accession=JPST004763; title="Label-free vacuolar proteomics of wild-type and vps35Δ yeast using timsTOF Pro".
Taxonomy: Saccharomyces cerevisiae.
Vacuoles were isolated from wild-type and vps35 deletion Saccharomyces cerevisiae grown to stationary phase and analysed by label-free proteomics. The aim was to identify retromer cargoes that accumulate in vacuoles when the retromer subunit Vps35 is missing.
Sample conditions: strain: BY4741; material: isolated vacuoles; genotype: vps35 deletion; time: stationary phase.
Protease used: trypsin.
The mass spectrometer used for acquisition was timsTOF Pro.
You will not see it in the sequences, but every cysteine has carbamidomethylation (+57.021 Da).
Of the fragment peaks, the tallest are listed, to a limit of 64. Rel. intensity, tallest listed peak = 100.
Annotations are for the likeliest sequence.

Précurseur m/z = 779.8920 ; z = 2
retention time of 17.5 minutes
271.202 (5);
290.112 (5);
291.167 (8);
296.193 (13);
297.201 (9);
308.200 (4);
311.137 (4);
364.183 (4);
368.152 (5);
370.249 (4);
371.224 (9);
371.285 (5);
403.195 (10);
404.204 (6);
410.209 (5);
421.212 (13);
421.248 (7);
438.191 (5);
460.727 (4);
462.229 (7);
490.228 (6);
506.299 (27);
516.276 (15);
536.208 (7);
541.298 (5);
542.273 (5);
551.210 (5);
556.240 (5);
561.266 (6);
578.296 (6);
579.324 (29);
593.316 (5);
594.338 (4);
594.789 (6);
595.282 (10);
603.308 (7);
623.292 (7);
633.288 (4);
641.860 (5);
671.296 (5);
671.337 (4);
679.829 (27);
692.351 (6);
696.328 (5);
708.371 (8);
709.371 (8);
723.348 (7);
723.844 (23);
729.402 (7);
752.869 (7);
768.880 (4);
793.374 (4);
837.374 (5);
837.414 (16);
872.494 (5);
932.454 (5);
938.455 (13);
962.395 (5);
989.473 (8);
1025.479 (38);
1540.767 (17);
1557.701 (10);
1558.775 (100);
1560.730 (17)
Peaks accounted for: 421.248 -> y3 | 579.324 -> y5 | 708.371 -> y6 | 837.414 -> y7 | 938.455 -> y8 | 1025.479 -> y9 | 594.789 -> y10 2+ | 623.292 -> y11 2+ | 679.829 -> y12 2+ | 723.348 -> y13 2+ | 371.224 -> b4 | 410.209 -> y7-H2O 2+ | 460.727 -> y8-H2O 2+ | 296.193 -> b3-H2O | 516.276 -> b5-H2O | 603.308 -> b6-H2O | 1558.775 -> parent
Likeliest peptide: LSIGYSTEEGTVFR
Chance of being right: 0.99
Elemental formula: C69H107N17O24 | Calculated monoisotopic mass: 1557.7675 Da | Mass error: +1.3 ppm | Explained intensity: 48% | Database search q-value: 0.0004 | Protein's organism: Saccharomyces cerevisiae | Precursor neutral mass: 1557.769 Da